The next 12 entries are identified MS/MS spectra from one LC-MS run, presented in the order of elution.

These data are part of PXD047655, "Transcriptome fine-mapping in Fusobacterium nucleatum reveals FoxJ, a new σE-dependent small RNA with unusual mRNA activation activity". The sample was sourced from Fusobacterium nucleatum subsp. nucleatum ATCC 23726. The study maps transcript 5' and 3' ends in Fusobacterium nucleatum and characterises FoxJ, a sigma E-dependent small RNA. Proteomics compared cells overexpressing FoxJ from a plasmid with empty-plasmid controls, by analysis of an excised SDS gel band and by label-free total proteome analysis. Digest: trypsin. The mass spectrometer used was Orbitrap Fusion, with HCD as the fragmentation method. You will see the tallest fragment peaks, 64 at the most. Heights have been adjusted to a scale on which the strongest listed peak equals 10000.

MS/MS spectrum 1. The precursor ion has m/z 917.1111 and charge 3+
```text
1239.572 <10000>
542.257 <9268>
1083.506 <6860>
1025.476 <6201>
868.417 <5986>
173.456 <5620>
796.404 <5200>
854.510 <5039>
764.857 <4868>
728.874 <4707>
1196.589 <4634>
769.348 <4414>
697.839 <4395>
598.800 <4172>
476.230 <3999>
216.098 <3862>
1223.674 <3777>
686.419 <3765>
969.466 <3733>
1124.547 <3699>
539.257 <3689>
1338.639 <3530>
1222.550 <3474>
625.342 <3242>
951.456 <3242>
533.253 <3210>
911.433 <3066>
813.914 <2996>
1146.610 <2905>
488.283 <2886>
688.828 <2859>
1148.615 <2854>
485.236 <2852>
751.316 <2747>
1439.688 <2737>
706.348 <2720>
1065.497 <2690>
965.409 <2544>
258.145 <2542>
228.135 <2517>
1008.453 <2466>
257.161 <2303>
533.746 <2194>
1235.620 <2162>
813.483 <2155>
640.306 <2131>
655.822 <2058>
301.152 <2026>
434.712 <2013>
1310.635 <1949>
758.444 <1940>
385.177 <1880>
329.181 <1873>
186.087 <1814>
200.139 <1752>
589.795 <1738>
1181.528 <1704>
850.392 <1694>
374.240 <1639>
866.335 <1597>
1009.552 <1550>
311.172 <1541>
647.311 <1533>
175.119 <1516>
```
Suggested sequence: KGDTHTEVTNLNTVDVNDGNHNVQK - confident
Organism: Fusobacterium nucleatum; Stretches of unproven order: K1-D3, T4-H5, G19-N20, V23-K25
Peak annotations: 200.139 is NL-CO internal | 216.098 is TN internal | 228.135 is NL internal | 257.161 is y2-H2O | 258.145 is y2-NH3 | 301.152 is b3 | 311.172 is TNL-H2O internal | 329.181 is TNL internal | 374.240 is y3 | 385.177 is b7++ | 434.712 is b8++ | 476.230 is b9-H2O++ | 485.236 is b9++ | 488.283 is y4 | 533.253 is b10-H2O++ | 533.746 is b10-NH3++ | 539.257 is b5 | 542.257 is b10++ | 589.795 is b11-H2O++ | 598.800 is b11++ | 625.342 is y5 | 640.306 is b6 | 647.311 is b12-NH3++ | 655.822 is b12++ | 706.348 is b13++ | 769.348 is b7 | 796.404 is y7 | 868.417 is b8 | 911.433 is y8 | 951.456 is b9-H2O | 969.466 is b9 | 1008.453 is y9-NH3 | 1025.476 is y9 | 1065.497 is b10-H2O | 1083.506 is b10 | 1124.547 is y10 | 1196.589 is b11 | 1222.550 is y11-NH3 | 1239.572 is y11 | 1310.635 is b12 | 1338.639 is y12 | 1439.688 is y13

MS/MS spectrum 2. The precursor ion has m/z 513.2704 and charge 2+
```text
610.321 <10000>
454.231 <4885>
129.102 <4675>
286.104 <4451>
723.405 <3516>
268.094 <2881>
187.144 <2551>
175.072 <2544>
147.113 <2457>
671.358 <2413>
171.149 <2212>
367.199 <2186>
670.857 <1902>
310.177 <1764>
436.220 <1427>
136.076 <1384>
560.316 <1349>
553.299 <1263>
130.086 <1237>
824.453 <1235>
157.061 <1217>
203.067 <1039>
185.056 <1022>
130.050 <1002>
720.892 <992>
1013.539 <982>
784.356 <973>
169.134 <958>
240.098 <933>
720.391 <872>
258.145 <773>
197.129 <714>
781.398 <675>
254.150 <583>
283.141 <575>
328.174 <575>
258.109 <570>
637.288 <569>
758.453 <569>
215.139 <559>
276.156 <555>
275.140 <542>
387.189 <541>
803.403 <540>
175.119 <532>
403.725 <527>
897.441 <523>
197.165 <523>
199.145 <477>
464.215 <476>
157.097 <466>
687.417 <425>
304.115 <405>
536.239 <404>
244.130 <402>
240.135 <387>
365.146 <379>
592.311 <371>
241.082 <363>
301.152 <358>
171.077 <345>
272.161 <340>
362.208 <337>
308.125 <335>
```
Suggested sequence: KLFTMEEK - probable
Organism: Fusobacterium nucleatum; Stretches of unproven order: M5-E6
Peak annotations: 129.102 is y1-H2O | 130.086 is y1-NH3 | 147.113 is y1 | 258.145 is y2-H2O | 276.156 is y2 | 387.189 is y3-H2O | 536.239 is y4 | 637.288 is y5 | 784.356 is y6 | 897.441 is y7
Likely co-fragmented peptide: DSTLGVSGYK [z=2] - 203.067 is b2 | 304.115 is b3 | 310.177 is y2 | 367.199 is y3 | 454.231 is y4 | 553.299 is y5 | 610.321 is y6 | 723.405 is y7 | 824.453 is y8

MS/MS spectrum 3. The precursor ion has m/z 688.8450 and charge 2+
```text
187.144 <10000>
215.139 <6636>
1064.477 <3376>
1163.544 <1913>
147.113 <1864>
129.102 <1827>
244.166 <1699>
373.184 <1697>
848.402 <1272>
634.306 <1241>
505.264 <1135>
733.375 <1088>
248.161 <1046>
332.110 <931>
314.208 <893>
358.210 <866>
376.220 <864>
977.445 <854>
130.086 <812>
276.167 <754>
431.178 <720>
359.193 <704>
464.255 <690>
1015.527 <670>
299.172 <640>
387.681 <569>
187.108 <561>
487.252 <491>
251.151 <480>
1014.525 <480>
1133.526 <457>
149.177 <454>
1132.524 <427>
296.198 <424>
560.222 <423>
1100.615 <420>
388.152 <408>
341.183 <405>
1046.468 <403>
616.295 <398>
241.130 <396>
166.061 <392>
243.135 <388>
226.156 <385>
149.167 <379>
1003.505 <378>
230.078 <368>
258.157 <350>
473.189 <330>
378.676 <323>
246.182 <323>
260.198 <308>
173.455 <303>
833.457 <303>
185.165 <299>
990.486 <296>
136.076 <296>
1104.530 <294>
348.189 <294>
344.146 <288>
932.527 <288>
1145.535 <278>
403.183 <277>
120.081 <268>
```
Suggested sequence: DNNTVNLEAMKK - probable
Organism: Fusobacterium nucleatum; Stretches of unproven order: D1-N2, N3-T4, N6-K11
Peak annotations: 129.102 is y1-H2O | 130.086 is y1-NH3 | 147.113 is y1 | 230.078 is b2 | 833.457 is y7 | 932.527 is y8

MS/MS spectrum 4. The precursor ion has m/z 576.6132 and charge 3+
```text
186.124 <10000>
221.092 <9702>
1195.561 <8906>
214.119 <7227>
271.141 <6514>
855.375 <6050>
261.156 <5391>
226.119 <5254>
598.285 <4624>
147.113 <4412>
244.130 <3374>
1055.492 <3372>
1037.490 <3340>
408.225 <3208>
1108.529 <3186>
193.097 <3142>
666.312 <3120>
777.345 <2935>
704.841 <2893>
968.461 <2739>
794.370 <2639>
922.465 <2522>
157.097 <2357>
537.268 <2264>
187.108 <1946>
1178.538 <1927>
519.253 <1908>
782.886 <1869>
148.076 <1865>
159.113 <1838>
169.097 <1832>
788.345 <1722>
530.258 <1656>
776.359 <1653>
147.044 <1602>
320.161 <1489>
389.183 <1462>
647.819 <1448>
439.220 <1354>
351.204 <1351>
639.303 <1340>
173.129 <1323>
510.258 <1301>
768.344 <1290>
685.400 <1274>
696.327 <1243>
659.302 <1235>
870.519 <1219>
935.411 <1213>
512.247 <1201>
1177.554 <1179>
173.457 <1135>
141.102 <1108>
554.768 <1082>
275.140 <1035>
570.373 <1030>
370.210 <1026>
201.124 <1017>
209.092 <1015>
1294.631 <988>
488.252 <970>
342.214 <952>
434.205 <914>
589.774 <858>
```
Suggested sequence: YGVNVSADKQEEFNK - confident
Organism: Fusobacterium nucleatum; Stretches of unproven order: none
Peak annotations: 147.113 is y1 | 157.097 is GV internal | 159.113 is VS-CO internal | 169.097 is VS-H2O internal | 186.124 is VN-CO internal | 187.108 is VS internal | 193.097 is a2 | 214.119 is VN internal | 221.092 is b2 | 244.130 is y2-NH3 | 261.156 is y2 | 271.141 is GVN internal | 320.161 is b3 | 370.210 is GVNV internal | 408.225 is y3 | 434.205 is b4 | 519.253 is y8++ | 537.268 is y4 | 554.768 is y9++ | 589.774 is y10-NH3++ | 598.285 is y10++ | 639.303 is y11-NH3++ | 647.819 is y11++ | 666.312 is y5 | 696.327 is y12-NH3++ | 704.841 is y12++ | 776.359 is y6-H2O | 777.345 is y6-NH3 | 782.886 is y14++ | 794.370 is y6 | 922.465 is y7 | 1037.490 is y8 | 1108.529 is y9 | 1177.554 is y10-H2O | 1178.538 is y10-NH3 | 1195.561 is y10 | 1294.631 is y11

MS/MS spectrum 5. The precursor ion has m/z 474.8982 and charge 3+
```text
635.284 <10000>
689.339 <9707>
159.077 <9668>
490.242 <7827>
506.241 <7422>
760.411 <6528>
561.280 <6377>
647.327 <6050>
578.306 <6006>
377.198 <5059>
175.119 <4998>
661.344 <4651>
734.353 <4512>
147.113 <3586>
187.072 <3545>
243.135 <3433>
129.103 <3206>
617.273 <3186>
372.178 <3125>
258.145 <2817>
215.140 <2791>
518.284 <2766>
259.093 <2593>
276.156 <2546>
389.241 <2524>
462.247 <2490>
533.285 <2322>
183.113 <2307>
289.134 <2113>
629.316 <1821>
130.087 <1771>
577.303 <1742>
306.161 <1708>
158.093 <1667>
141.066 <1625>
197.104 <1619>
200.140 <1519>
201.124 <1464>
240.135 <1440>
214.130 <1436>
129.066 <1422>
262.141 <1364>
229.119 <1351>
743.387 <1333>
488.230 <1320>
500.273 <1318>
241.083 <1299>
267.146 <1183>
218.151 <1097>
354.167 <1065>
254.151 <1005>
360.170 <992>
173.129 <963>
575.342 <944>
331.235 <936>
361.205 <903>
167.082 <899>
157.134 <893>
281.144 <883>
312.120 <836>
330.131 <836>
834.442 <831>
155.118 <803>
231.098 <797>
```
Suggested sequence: GRFEAQVEEAMR - confident
Organism: Fusobacterium nucleatum; Stretches of unproven order: G1-R2, F3-E4
Peak annotations: 158.093 is y1-NH3 | 175.119 is y1 | 197.104 is b2-NH3 | 201.124 is VE-CO internal | 214.130 is b2 | 229.119 is VE internal | 231.098 is EE-CO internal | 241.083 is EE-H2O internal | 259.093 is EE internal | 281.144 is b5++ | 289.134 is y2-NH3 | 306.161 is y2 | 312.120 is EEA-H2O internal | 330.131 is EEA internal | 360.170 is y3-NH3 | 377.198 is y3 | 462.247 is a4 | 488.230 is y4-H2O | 490.242 is b4 | 506.241 is y4 | 533.285 is a5 | 561.280 is b5 | 617.273 is y5-H2O | 635.284 is y5 | 661.344 is a6 | 689.339 is b6 | 734.353 is y6

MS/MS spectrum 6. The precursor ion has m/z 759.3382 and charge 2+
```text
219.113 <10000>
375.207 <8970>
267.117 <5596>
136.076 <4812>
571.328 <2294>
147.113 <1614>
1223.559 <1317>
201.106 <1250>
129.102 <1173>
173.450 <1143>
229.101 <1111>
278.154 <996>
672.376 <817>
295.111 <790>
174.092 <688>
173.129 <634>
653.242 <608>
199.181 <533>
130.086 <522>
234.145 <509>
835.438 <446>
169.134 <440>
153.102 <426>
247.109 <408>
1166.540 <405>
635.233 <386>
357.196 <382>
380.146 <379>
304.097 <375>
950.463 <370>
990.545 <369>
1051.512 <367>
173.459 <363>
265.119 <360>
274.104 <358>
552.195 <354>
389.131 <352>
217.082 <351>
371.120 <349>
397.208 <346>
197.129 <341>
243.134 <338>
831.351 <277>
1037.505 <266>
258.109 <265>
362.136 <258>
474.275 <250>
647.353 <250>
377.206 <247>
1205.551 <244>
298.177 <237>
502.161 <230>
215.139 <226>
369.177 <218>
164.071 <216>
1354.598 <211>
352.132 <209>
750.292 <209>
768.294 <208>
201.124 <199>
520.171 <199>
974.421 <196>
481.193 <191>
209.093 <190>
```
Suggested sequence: YMGDTDYTPVPMK - confident
Organism: Fusobacterium nucleatum; Stretches of unproven order: none
Peak annotations: 129.102 is y1-H2O | 130.086 is y1-NH3 | 136.076 is imm Y | 147.113 is y1 | 169.134 is PV-CO internal | 197.129 is PV internal | 201.106 is PM-CO internal | 217.082 is DT internal | 229.101 is PM internal | 247.109 is YT-H2O internal | 265.119 is YT internal | 267.117 is a2 | 274.104 is GDT internal | 278.154 is y2 | 295.111 is b2 | 298.177 is TPV internal | 304.097 is MGD internal | 352.132 is b3 | 357.196 is y3-H2O | 362.136 is TDY-H2O internal | 375.207 is y3 | 380.146 is TDY internal | 389.131 is GDTD internal | 474.275 is y4 | 481.193 is TDYT internal | 571.328 is y5 | 672.376 is y6 | 835.438 is y7 | 950.463 is y8 | 1051.512 is y9 | 1166.540 is y10 | 1205.551 is y11-H2O | 1223.559 is y11 | 1354.598 is y12

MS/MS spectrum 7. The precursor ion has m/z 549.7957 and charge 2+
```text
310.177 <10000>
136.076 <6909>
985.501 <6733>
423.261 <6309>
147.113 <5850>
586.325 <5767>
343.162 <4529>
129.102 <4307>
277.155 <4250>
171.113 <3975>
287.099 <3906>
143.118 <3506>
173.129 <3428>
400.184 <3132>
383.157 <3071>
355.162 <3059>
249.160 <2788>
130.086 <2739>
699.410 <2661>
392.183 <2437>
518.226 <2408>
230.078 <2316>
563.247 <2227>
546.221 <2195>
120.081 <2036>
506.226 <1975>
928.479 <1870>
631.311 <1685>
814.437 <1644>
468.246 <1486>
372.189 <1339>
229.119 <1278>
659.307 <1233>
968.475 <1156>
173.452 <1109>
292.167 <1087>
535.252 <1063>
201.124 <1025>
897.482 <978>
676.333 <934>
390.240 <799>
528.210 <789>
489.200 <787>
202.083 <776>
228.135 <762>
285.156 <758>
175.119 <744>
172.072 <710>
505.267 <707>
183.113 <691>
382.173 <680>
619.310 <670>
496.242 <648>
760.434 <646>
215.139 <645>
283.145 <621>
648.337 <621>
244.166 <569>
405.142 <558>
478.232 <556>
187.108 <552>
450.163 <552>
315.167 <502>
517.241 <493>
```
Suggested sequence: LGNDLYLYK - confident
Organism: Fusobacterium nucleatum; Stretches of unproven order: none
Peak annotations: 129.102 is y1-H2O | 130.086 is y1-NH3 | 136.076 is imm Y | 143.118 is a2 | 147.113 is y1 | 171.113 is b2 | 172.072 is GN internal | 201.124 is DL-CO internal | 202.083 is ND-CO internal | 229.119 is DL internal | 230.078 is ND internal | 249.160 is LY-CO internal | 277.155 is LY internal | 285.156 is b3 | 287.099 is GND internal | 292.167 is y2-H2O | 310.177 is y2 | 343.162 is NDL internal | 372.189 is a4 | 382.173 is b4-H2O | 383.157 is b4-NH3 | 390.240 is LYL internal | 392.183 is DLY internal | 400.184 is b4 | 423.261 is y3 | 496.242 is b5-NH3 | 505.267 is DLYL internal | 506.226 is NDLY internal | 586.325 is y4 | 648.337 is a6 | 659.307 is b6-NH3 | 676.333 is b6 | 699.410 is y5 | 814.437 is y6 | 928.479 is y7 | 968.475 is y8-NH3 | 985.501 is y8

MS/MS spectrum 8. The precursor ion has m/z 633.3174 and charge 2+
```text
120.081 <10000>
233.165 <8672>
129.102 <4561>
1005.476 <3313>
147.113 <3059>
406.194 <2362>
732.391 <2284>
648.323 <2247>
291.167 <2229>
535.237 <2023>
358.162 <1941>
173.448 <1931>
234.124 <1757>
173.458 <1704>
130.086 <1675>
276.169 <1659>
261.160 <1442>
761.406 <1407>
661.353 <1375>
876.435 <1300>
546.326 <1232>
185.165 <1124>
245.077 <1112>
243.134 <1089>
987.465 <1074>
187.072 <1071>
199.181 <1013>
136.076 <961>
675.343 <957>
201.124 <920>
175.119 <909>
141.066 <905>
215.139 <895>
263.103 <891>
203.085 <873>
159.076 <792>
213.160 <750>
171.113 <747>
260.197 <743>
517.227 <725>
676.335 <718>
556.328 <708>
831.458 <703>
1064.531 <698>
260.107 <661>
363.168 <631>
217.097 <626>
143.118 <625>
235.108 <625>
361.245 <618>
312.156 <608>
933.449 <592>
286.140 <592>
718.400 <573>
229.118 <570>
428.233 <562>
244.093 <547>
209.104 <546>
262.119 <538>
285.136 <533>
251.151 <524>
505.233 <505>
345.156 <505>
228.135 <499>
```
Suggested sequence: FIEDILEDGSK - confident
Organism: Fusobacterium nucleatum; Stretches of unproven order: F1-I2, G9-S10
Peak annotations: 120.081 is imm F | 129.102 is y1-H2O | 130.086 is y1-NH3 | 147.113 is y1 | 201.124 is DI-CO internal | 215.139 is IE-CO internal | 229.118 is DI internal | 233.165 is a2 | 243.134 is IE internal | 245.077 is ED internal | 261.160 is b2 | 291.167 is y3 | 358.162 is IED internal | 406.194 is y4 | 505.233 is b4 | 517.227 is y5-H2O | 535.237 is y5 | 648.323 is y6 | 761.406 is y7 | 876.435 is y8 | 987.465 is y9-H2O | 1005.476 is y9

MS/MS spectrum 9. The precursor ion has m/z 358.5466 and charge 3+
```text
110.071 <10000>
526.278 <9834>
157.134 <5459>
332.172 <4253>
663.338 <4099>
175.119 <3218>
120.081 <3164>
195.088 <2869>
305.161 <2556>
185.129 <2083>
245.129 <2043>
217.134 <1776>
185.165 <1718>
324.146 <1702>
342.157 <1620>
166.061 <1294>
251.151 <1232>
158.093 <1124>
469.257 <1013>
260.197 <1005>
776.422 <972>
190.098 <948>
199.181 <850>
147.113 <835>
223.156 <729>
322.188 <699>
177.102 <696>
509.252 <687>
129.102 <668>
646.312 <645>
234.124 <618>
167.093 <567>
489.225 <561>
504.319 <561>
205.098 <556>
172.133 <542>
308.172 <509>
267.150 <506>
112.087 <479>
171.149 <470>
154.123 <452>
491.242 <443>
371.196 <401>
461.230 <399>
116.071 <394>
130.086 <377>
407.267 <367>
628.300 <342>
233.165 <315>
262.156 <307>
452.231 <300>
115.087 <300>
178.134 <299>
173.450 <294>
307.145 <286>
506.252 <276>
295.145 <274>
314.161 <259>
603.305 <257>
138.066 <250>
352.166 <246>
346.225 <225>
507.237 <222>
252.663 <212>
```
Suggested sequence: IALIHGFFR - confident
Organism: Fusobacterium nucleatum; Stretches of unproven order: I1-A2
Peak annotations: 110.071 is imm H | 112.087 is imm R-NH3 | 120.081 is imm F | 157.134 is a2 | 158.093 is y1-NH3 | 167.093 is HG-CO internal | 175.119 is y1 | 177.102 is GF-CO internal | 185.129 is b2 | 195.088 is HG internal | 205.098 is GF internal | 223.156 is IH-CO internal | 251.151 is IH internal | 267.150 is FF-CO internal | 295.145 is FF internal | 305.161 is y2-NH3 | 308.172 is IHG internal | 322.188 is y2 | 332.172 is y5++ | 342.157 is HGF internal | 352.166 is GFF internal | 452.231 is y3-NH3 | 469.257 is y3 | 489.225 is HGFF internal | 509.252 is y4-NH3 | 526.278 is y4 | 646.312 is y5-NH3 | 663.338 is y5 | 776.422 is y6

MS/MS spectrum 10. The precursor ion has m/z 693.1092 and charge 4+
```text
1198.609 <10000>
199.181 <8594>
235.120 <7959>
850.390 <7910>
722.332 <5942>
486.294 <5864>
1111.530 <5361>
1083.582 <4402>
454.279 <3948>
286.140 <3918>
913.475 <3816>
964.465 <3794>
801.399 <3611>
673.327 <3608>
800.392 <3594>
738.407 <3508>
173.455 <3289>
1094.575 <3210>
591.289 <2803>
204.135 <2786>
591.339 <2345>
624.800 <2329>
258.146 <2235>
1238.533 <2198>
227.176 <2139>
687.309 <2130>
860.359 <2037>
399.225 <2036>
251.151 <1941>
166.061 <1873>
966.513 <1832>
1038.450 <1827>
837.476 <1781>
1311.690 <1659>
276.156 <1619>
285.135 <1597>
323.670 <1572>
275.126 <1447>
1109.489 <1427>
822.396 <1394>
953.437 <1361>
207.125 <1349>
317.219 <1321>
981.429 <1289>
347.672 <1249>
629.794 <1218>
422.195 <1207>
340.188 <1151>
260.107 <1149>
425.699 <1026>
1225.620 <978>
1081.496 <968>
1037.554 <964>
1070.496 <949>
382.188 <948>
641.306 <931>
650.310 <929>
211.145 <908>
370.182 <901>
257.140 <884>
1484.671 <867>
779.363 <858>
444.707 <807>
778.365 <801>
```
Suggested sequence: LLDGLILSGGRDVDPHFYGEEPLEK - probable
Organism: Fusobacterium nucleatum; Stretches of unproven order: D3-G4, L5-D14, G19-E21, P22-L23, E24-K25
Peak annotations: 199.181 is a2 | 227.176 is b2 | 258.146 is y2-H2O | 276.156 is y2 | 286.140 is LDG internal | 340.188 is EPL internal | 382.188 is PHF internal | 399.225 is b4 | 486.294 is y4 | 624.800 is y10++ | 673.327 is y11++ | 722.332 is y12-NH3++ | 801.399 is y7 | 964.465 is y8 | 1111.530 is y9
Likely co-fragmented peptide: SFREAMQMGAEVFHHLGK [z=3] - 204.135 is y2 | 317.219 is y3 | 454.279 is y4 | 591.289 is b5 | 591.339 is y5 | 738.407 is y6 | 837.476 is y7 | 850.390 is b7 | 966.513 is y8 | 981.429 is b8 | 1037.554 is y9 | 1038.450 is b9 | 1094.575 is y10 | 1109.489 is b10 | 1225.620 is y11 | 1238.533 is b11 | 1484.671 is b13

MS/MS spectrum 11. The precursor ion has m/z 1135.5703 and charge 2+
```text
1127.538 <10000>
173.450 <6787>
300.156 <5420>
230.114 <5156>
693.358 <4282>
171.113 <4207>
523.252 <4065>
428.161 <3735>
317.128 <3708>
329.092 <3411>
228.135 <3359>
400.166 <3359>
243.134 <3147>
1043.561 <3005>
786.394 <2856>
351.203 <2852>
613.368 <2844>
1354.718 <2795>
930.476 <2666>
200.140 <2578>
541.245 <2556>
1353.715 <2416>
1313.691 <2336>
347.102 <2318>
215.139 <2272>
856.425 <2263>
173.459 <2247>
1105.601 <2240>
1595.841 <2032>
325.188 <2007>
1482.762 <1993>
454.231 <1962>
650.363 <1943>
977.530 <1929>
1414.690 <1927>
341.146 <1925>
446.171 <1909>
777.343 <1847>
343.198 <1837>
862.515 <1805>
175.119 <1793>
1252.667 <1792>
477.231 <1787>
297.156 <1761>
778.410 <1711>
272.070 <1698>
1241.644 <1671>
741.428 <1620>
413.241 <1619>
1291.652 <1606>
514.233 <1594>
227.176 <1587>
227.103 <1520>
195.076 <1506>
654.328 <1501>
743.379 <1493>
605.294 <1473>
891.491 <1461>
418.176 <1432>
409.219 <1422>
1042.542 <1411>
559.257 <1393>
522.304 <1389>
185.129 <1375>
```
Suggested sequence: EC(cam)GVLLAISSLPSSYGIGDFGK - probable
Organism: Fusobacterium nucleatum; Stretches of unproven order: E1-G3, L6-A7, S9-L11, P12-S14, G16-I17, G18-D19, F20-K22
Peak annotations: 228.135 is GIG internal | 272.070 is b2-H2O | 317.128 is C(cam)GV internal | 329.092 is b3-H2O | 347.102 is b3 | 351.203 is y3 | 418.176 is a4 | 428.161 is b4-H2O | 446.171 is b4 | 523.252 is y5 | 541.245 is b5-H2O | 559.257 is b5 | 605.294 is PSSYGI internal | 654.328 is b6-H2O | 693.358 is y7 | 743.379 is b7 | 856.425 is y8 | 1127.538 is y11 | 1414.690 is y14

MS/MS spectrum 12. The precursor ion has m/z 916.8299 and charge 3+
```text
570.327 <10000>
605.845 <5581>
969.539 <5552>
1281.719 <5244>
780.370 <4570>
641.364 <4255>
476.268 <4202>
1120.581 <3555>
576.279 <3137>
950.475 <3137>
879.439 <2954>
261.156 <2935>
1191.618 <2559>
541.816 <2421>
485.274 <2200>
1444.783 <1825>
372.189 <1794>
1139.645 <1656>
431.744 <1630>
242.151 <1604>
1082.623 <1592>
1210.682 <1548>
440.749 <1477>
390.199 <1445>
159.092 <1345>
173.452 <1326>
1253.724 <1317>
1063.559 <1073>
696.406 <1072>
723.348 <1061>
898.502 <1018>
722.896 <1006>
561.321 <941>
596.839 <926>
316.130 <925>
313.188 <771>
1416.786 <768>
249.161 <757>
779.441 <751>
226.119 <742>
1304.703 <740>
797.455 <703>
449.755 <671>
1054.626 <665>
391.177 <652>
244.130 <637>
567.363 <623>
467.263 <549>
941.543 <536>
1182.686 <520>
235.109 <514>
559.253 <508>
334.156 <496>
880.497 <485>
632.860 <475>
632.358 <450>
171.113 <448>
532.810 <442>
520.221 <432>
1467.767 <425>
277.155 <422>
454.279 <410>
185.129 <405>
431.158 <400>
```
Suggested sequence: RPTVLETTALGAAYLAGLAVGFWENK - confident
Organism: Fusobacterium nucleatum; Stretches of unproven order: R1-V4, N25-K26
Peak annotations: 159.092 is imm W | 171.113 is LG internal | 185.129 is AL internal | 235.109 is AY internal | 242.151 is ALG internal | 244.130 is y2-NH3 | 249.161 is YL-CO internal | 261.156 is y2 | 277.155 is YL internal | 313.188 is ALGA internal | 316.130 is WE internal | 334.156 is FW internal | 372.189 is y3-H2O | 390.199 is y3 | 391.177 is GFW internal | 440.749 is b8-H2O++ | 449.755 is b8++ | 454.279 is b4 | 476.268 is b9-H2O++ | 485.274 is b9++ | 520.221 is GFWE internal | 532.810 is b10-H2O++ | 541.816 is b10++ | 559.253 is y4-NH3 | 561.321 is b11-H2O++ | 567.363 is b5 | 570.327 is b11++ | 576.279 is y4 | 596.839 is b12-H2O++ | 605.845 is b12++ | 632.358 is b13-H2O++ | 632.860 is b13-H2O++ 13C | 641.364 is b13++ | 696.406 is b6 | 722.896 is b14++ | 723.348 is y5 | 779.441 is b15++ | 780.370 is y6 | 797.455 is b7 | 879.439 is y7 | 880.497 is b8-H2O | 898.502 is b8 | 941.543 is a9 | 950.475 is y8 | 969.539 is b9 | 1054.626 is a10 | 1063.559 is y9 | 1082.623 is b10 | 1120.581 is y10 | 1139.645 is b11 | 1182.686 is a12 | 1191.618 is y11 | 1210.682 is b12 | 1253.724 is a13 | 1281.719 is b13 | 1304.703 is y12 | 1416.786 is a14 | 1444.783 is b14 | 1467.767 is y13